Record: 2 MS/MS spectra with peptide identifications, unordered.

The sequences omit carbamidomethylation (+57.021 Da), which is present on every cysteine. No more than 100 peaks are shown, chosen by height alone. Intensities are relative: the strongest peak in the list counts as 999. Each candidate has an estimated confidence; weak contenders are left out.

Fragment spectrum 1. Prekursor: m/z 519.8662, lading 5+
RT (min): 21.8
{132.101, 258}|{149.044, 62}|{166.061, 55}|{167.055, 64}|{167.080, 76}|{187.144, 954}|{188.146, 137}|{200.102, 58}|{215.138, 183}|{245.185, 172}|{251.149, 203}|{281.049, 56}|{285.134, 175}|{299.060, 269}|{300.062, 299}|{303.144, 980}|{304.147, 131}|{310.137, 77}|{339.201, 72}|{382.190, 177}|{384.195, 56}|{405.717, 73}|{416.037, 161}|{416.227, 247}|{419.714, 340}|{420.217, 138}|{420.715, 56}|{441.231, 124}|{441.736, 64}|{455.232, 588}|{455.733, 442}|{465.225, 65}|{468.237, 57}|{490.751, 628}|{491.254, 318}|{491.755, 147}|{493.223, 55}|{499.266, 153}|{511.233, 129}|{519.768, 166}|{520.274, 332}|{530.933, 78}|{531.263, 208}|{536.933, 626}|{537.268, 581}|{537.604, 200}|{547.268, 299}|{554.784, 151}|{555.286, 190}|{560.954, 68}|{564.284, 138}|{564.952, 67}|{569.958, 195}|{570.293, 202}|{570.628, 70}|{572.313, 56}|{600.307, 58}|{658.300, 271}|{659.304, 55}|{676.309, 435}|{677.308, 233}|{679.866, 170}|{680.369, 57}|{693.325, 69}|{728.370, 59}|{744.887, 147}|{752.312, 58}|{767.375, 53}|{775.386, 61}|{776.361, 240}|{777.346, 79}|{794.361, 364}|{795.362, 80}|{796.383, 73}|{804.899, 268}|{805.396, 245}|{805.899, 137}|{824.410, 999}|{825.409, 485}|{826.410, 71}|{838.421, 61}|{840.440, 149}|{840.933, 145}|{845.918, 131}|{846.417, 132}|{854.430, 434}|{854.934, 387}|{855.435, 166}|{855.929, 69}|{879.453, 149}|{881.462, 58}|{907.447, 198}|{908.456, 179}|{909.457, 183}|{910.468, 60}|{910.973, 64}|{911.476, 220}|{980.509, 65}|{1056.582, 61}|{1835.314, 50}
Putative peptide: LKHDLCAAAQENTRVIVEMIHF, probability 99%
Calculated mass: 2594.3097 Da
Mass error: -5.8 ppm
Ion assignments: y2 +HF (303.144), y3 +I (416.227), y4 +M (547.268), y5 +E (676.309), y9^2+ (572.313), y11^2+ +NT (679.866), y15^2+ (879.453), b6^2+ (384.195), b7 +A (838.421), b7^2+ (419.714), b8 +A (909.457), b8^2+ (455.232), b9^2+ +A (490.751), b10^2+ +Q (554.784), b14^2+ (804.899), b14^3+ (536.933), b15^2+ +V (854.430), b15^3+ (569.958), y2-18 (285.134), y5-18 (658.300), b14-17^2+ (796.383), b15-17^2+ (845.918), a8 (881.462), internal AQ (200.102), internal IH (251.149), internal MIH (382.190), internal EMIH (511.233), y2 13C (304.147), b7^2+ 13C (420.217), b7^2+ 13C2 (420.715), b8^2+ 13C (455.733), b9^2+ 13C (491.254), b9^2+ 13C2 (491.755), b14^3+ 13C (537.268), b14^3+ 13C2 (537.604), b10^2+ 13C (555.286), b15^3+ 13C (570.293), b15^3+ 13C2 (570.628), y5-18 13C (659.304), y5 13C (677.308), y11^2+ 13C (680.369), b14^2+ 13C (805.396), b14^2+ 13C2 (805.899), b15-17^2+ 13C (846.417), b15^2+ 13C (854.934), b15^2+ 13C2 (855.435), b8 13C (910.468)

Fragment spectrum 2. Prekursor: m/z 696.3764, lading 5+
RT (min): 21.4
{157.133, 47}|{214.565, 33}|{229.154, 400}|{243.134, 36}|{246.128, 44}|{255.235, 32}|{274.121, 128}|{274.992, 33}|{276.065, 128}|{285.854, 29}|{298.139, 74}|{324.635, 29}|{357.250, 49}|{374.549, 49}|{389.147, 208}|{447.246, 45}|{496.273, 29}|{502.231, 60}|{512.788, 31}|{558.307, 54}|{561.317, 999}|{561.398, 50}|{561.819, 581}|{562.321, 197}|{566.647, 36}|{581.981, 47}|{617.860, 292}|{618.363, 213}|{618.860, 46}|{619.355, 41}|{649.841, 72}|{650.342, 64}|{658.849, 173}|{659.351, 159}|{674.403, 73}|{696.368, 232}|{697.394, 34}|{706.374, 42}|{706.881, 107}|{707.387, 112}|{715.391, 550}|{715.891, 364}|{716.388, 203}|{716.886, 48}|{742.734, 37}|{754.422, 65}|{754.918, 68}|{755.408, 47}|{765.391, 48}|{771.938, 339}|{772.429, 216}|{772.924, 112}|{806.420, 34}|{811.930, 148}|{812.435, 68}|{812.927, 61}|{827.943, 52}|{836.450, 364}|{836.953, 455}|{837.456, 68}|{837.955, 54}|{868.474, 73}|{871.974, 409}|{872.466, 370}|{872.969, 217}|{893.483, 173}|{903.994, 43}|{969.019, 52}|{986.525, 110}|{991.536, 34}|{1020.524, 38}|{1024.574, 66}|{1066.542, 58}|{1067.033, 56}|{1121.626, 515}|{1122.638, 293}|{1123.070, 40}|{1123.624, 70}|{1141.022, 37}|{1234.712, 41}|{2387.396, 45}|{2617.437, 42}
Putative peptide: KVTRKDGNASGTTLLEALDCILPPTRPTDKPL, probability 90%
Calculated mass: 3476.8661 Da
Mass error: -5.9 ppm
Ion assignments: y2 +PL (229.154), y3 +K (357.250), y9 (1024.574), y9^2+ (512.788), y10 +P (1121.626), y10^2+ (561.317), y10^3+ (374.549), y11 +L (1234.712), y11^2+ (617.860), y12^2+ +I (674.403), y13^2+ +C (754.422), y14^2+ +D (811.930), y15^2+ +L (868.474), y16^2+ +A (903.994), b13^2+ (658.849), b14^2+ +L (715.391), b15^2+ +L (771.938), b16^2+ +E (836.450), b17^2+ +A (871.974), y20-17^2+ (1123.624), b13-18^2+ (649.841), b14-17^2+ (706.881), b16-17^2+ (827.943), internal LE (243.134), internal CI-28 (246.128), internal CI (274.121), internal DC (276.065), internal LDC (389.147), internal LDCI (502.231), y10^2+ 13C (561.819), y10^2+ 13C2 (562.321), y11^2+ 13C (618.363), y11^2+ 13C2 (618.860), b13-18^2+ 13C (650.342), b13^2+ 13C (659.351), b14-17^2+ 13C (707.387), b14^2+ 13C (715.891), b14^2+ 13C2 (716.388), b14^2+ 13C3 (716.886), y13^2+ 13C (754.918), y14^2+ 13C (812.435), b16^2+ 13C (836.953), b16^2+ 13C2 (837.456), b16^2+ 13C3 (837.955), y10 13C (1122.638)

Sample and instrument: The enzyme used for digestion was chymotrypsin. Acquired on Q Exactive with HCD.